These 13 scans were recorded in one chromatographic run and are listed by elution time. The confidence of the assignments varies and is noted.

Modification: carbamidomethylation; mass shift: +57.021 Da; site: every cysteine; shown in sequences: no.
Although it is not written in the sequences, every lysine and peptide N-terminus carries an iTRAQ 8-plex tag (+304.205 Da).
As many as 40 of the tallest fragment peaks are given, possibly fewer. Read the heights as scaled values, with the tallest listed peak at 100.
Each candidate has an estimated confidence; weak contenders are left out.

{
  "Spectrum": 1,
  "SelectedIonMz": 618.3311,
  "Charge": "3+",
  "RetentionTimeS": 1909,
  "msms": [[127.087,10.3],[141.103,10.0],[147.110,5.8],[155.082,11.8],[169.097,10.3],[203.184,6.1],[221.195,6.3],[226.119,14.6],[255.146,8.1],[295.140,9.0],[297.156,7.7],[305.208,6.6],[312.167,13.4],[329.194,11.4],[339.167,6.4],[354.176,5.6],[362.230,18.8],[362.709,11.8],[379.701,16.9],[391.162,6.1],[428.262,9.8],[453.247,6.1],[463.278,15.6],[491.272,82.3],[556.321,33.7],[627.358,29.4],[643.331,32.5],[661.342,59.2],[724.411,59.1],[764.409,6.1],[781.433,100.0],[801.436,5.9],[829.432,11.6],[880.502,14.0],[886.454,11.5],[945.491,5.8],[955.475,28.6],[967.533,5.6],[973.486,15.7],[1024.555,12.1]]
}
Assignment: GEP[+15.9949]GPAGSVGPAGAVGPR (confidence 0.75)
Annotation:
329.194	y3
428.262	y4
556.321	y6
627.358	y7
724.411	y8
362.709	y8^2+
781.433	y9
880.502	y10
967.533	y11
1024.555	y12
491.272	b2
661.342	b4
829.432	b6
886.454	b7
973.486	b8
255.146	y2-NH3
312.167	y3-NH3
764.409	y9-NH3
643.331	b4-H2O
955.475	b8-H2O
463.278	a2
801.436	a6
945.491	a8
127.087	GP-CO internal
141.103	PA-CO internal
155.082	GP internal
169.097	PA internal
226.119	GPA internal
297.156	PAGA internal
339.167	P[+15.9949]GPA internal
453.247	PAGAVG internal

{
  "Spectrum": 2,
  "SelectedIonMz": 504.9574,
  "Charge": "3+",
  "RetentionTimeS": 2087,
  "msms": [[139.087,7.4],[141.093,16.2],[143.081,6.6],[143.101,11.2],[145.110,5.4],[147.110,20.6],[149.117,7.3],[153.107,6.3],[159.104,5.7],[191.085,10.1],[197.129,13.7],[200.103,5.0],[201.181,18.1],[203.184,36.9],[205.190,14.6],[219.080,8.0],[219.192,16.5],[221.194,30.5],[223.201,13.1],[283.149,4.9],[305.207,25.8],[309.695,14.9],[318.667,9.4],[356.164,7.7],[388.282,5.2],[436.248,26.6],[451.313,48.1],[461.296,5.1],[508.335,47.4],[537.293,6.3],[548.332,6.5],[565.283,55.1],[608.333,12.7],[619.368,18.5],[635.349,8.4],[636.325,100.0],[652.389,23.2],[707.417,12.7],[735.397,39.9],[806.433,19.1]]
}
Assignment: MEAVAAQGK (confidence 0.99)
PTMs: only the fixed ones
Annotation:
451.313	y1
508.335	y2
436.248	b1
636.325	b3
735.397	b4
806.433	b5
619.368	y3-NH3
537.293	a2
608.333	a3
143.081	AA internal
200.103	AQ internal
305.207	cleaved tag

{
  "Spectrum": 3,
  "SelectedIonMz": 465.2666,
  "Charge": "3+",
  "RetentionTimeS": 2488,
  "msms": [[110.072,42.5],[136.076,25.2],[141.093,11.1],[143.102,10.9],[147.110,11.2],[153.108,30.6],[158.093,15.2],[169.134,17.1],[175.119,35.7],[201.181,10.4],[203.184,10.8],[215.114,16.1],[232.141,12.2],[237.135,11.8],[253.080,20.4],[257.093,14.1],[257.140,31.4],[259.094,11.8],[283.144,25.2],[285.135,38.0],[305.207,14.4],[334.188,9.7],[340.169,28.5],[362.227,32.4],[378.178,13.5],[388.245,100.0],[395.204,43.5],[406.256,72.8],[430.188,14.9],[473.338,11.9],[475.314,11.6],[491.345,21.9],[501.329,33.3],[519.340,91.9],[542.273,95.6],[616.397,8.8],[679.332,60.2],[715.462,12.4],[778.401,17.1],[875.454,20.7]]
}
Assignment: TLPVHFYGR (confidence 0.99)
PTMs: only the fixed ones
Annotation:
175.119	y1
232.141	y2
395.204	y3
542.273	y4
679.332	y5
340.169	y5^2+
778.401	y6
875.454	y7
519.340	b2
616.397	b3
715.462	b4
158.093	y1-NH3
215.114	y2-NH3
378.178	y3-NH3
501.329	b2-H2O
491.345	a2
237.135	VH internal
257.140	HF-CO internal
285.135	HF internal
334.188	PVH internal
110.072	imm H
136.076	imm Y

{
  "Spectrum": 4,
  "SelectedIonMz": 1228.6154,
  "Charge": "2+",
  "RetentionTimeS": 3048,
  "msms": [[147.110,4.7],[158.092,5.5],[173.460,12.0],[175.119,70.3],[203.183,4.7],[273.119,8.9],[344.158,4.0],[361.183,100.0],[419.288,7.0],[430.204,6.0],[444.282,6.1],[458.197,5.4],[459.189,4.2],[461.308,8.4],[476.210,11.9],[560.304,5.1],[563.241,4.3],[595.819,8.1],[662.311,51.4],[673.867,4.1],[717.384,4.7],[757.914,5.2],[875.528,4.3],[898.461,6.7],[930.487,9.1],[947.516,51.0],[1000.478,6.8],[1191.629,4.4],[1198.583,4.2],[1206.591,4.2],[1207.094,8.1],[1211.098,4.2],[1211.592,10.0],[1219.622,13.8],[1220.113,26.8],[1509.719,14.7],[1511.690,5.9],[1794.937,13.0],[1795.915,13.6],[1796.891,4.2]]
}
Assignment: RGTGGVDTAAVGSVFDVSN[+0.9840]ADR (confidence 0.90)
PTMs: deamidation on N19
Annotation:
175.119	y1
361.183	y3
476.210	y4
563.241	y5
662.311	y6
1509.719	y15
947.516	b7
673.867	b12^2+
717.384	b13^2+
1794.937	b16
158.092	y1-NH3
273.119	y2-NH3
344.158	y3-NH3
458.197	y4-H2O
930.487	b7-NH3
757.914	b14-H2O^2+
1219.622	p-H2O^2+
1220.113	p-NH3^2+

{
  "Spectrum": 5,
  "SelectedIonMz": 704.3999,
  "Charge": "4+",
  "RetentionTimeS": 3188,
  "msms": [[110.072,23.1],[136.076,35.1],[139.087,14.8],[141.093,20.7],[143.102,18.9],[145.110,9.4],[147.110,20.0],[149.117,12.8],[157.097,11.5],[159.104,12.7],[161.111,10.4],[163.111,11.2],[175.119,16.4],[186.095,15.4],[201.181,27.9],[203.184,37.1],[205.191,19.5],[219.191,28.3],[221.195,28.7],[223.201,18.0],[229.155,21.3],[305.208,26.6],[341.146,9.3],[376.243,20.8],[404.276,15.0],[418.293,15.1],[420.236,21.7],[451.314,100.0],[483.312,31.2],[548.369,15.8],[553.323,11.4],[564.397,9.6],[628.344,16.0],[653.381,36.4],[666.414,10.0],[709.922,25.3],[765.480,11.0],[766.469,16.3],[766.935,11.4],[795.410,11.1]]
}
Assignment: DLKPENILLDDNM[+15.9949]NIK isolated at M+1 (confidence 0.85)
PTMs: oxidation on M13
Annotation:
451.314	y1
564.397	y2
420.236	b1
483.312	b3^2+
653.381	b6^2+
709.922	b7^2+
766.469	b8^2+
305.208	cleaved tag

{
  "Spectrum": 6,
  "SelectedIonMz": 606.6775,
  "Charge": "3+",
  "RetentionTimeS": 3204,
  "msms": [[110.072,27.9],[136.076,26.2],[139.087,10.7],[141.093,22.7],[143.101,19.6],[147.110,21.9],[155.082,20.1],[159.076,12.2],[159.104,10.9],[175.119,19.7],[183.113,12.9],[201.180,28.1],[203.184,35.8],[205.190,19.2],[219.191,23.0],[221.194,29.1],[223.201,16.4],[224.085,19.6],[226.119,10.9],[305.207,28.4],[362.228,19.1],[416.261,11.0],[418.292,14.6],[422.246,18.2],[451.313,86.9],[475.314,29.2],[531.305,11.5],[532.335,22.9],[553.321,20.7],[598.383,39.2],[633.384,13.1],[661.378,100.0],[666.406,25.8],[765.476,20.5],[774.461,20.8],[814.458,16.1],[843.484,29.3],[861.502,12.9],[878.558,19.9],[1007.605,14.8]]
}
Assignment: GLGEISAASEFK isolated at M+1 (confidence 0.99)
PTMs: only the fixed ones
Annotation:
451.313	y1
598.383	y2
814.458	y4
362.228	b1
475.314	b2
532.335	b3
661.378	b4
774.461	b5
861.502	b6
843.484	b6-H2O
633.384	a4

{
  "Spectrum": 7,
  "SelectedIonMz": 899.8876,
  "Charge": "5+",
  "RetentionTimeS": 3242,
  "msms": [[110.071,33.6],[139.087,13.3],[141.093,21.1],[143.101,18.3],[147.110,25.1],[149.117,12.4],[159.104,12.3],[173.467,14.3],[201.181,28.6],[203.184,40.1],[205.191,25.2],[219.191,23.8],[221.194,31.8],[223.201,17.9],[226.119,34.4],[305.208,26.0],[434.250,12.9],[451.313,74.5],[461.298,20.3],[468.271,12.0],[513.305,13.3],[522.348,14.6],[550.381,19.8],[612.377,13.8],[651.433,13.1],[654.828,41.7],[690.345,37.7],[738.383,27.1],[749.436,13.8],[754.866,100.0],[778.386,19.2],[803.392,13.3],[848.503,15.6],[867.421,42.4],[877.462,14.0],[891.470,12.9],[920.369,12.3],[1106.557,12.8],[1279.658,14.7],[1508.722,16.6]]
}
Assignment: AHVHVSEEDAEPAGMLQVLGPKPTLPEGTEDTVK isolated at M+1 (confidence 0.85)
PTMs: only the fixed ones
Annotation:
451.313	y1
550.381	y2
651.433	y3
1279.658	y9
513.305	b2
612.377	b3
749.436	b4
848.503	b5
468.271	b6^2+
654.828	b9^2+
690.345	b10^2+
1508.722	b11
754.866	b11^2+
803.392	b12^2+
867.421	b14^2+
226.119	PAG internal
110.071	imm H

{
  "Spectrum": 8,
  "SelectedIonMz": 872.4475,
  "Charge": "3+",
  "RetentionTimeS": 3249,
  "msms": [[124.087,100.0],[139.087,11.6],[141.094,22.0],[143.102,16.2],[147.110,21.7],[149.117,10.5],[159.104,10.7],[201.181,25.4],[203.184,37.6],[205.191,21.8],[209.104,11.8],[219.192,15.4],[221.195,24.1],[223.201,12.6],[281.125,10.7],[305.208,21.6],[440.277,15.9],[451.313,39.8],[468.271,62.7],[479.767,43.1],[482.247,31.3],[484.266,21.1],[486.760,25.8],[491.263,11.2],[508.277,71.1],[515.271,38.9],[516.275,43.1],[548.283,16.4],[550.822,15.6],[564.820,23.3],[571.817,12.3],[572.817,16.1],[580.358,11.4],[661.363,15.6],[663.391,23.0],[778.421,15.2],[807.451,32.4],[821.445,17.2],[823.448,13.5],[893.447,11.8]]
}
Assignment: YPIEHSIITNWDDM[+15.9949]EK (confidence 0.35)
Annotation:
451.313	y1
580.358	y2
468.271	b1
807.451	b4
516.275	b6^2+
572.817	b7^2+
663.391	y3-CH4SO
778.421	y4-CH4SO
893.447	y5-CH4SO
440.277	a1

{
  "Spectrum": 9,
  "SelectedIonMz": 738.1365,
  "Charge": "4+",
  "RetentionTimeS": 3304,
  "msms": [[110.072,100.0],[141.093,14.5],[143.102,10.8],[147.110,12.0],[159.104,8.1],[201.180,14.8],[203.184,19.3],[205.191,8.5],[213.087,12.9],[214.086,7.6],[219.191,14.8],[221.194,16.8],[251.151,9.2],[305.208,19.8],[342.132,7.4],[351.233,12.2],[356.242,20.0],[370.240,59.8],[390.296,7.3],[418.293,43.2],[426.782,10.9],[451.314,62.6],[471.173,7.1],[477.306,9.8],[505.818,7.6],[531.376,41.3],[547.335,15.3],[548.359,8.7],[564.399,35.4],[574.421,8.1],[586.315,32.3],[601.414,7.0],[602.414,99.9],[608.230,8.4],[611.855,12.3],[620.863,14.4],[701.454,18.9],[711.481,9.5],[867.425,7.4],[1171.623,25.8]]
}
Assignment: ILAHLTGTEFM[+15.9949]QDPDEEHLK isolated at M+1 (confidence 0.98)
PTMs: oxidation on M11
Annotation:
451.314	y1
564.399	y2
701.454	y3
351.233	y3^2+
1171.623	y7
586.315	y7^2+
418.293	b1
531.376	b2
602.414	b3
370.240	b4^2+
426.782	b5^2+
477.306	b6^2+
505.818	b7^2+
620.863	b9^2+
547.335	b8-H2O^2+
611.855	b9-H2O^2+
390.296	a1
574.421	a3
213.087	DP internal
251.151	HL internal
608.230	PDEEH internal
110.072	imm H

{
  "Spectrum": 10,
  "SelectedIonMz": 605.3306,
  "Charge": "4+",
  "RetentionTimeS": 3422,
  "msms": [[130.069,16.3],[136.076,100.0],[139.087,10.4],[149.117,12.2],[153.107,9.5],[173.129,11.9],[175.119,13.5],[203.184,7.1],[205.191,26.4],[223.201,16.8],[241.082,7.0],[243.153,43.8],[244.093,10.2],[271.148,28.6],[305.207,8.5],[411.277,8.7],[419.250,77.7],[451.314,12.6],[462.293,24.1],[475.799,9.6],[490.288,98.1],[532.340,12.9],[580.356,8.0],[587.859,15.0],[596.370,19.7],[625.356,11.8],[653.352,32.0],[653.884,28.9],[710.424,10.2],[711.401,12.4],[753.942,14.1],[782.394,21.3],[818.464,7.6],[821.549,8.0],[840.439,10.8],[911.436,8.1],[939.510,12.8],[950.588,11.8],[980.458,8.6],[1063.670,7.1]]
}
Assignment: NAYEESLDQLETLKR isolated at M+1 (confidence 0.99)
PTMs: only the fixed ones
Annotation:
175.119	y1
821.549	y4
411.277	y4^2+
950.588	y5
475.799	y5^2+
1063.670	y6
532.340	y6^2+
596.370	y7^2+
653.884	y8^2+
710.424	y9^2+
753.942	y10^2+
818.464	y11^2+
419.250	b1
490.288	b2
653.352	b3
782.394	b4
911.436	b5
587.859	y7-NH3^2+
980.458	b6-H2O
462.293	a2
625.356	a3
244.093	DQ internal
136.076	imm Y

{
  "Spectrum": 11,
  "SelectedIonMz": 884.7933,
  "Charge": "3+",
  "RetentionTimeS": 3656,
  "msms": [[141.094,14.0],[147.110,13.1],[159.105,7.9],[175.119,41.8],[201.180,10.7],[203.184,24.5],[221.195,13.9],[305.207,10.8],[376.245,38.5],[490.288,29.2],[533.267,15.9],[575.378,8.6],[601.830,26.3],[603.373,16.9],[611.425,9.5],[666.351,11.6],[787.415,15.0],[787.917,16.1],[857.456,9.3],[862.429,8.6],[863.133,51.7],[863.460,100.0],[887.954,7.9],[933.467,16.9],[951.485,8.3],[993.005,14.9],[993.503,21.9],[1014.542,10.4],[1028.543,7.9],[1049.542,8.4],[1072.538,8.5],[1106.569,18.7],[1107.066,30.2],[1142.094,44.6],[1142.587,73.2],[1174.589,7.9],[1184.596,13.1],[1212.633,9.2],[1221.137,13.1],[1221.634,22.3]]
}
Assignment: ANLM[+15.9949]QAEIEELRASLEQTER isolated at M+1 (confidence 0.99)
PTMs: oxidation on M4
Annotation:
175.119	y1
533.267	y4
862.429	y7
933.467	y8
601.830	y10^2+
666.351	y11^2+
787.415	y13^2+
951.485	y16^2+
603.373	b3
1072.538	y9-NH3
575.378	a3
863.133	p-CH4SO^3+
787.917	y13^2+ iso1
863.460	p-CH4SO^3+ iso1

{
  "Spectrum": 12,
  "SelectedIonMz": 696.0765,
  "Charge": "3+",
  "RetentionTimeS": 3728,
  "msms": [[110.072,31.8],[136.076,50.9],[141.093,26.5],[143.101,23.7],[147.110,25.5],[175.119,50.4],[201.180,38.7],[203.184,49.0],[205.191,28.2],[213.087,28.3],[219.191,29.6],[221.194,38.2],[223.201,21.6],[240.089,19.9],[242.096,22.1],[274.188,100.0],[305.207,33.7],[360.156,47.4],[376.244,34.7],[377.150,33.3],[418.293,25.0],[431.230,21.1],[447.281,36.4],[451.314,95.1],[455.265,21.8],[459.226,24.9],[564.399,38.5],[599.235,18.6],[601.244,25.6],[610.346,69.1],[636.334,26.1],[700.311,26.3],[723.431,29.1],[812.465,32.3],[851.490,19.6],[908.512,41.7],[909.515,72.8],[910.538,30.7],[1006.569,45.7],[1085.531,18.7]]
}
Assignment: AAYLQGLNSADLLK isolated at M+1 (confidence 0.95)
PTMs: only the fixed ones
Annotation:
451.314	y1
564.399	y2
376.244	b1
447.281	b2
610.346	b3
723.431	b4
851.490	b5
908.512	b6
274.188	y2-NH3^2+
136.076	imm Y
909.515	b6 iso1

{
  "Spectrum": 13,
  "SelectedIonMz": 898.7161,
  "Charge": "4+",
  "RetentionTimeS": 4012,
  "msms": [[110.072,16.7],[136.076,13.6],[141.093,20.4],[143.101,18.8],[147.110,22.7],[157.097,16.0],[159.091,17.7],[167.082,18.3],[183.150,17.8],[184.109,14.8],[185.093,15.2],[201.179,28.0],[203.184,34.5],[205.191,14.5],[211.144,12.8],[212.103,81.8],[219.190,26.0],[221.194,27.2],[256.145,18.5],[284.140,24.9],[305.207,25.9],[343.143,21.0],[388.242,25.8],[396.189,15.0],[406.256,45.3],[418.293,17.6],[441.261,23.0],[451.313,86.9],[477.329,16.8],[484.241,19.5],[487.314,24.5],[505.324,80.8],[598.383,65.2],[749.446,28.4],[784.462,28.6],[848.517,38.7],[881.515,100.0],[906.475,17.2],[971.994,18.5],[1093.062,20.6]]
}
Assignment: TVPFVPISGWHGDNMLEPSPNMPWFK (confidence 0.90)
PTMs: only the fixed ones
Annotation:
451.313	y1
598.383	y2
784.462	y3
881.515	y4
441.261	y4^2+
406.256	b1
505.324	b2
749.446	b4
848.517	b5
906.475	b14^2+
971.994	b15^2+
1093.062	b17^2+
487.314	b2-H2O
477.329	a2
157.097	PS-CO internal
167.082	PS-H2O internal
183.150	PI-CO internal
184.109	PN-CO internal
185.093	PS internal
211.144	PI internal
212.103	PN internal
256.145	PW-CO internal
284.140	PW internal
343.143	PNM internal
396.189	PSPN internal
110.072	imm H
159.091	imm W

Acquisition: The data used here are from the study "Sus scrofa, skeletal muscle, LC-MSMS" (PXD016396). This sample is of Sus scrofa domesticus origin. Experimental condition: run type: fraction series; strain: Duroc x Landrace x Large White crossbred; material: longissimus dorsi skeletal muscle; multiplexed diets: control (1.31% lysine), lysine deficiency (0.83% lysine), lysine rescue, pooled reference; fraction: 12. Proteins were subjected to digestion with trypsin. Which instrument and fragmentation? Orbitrap Fusion and HCD.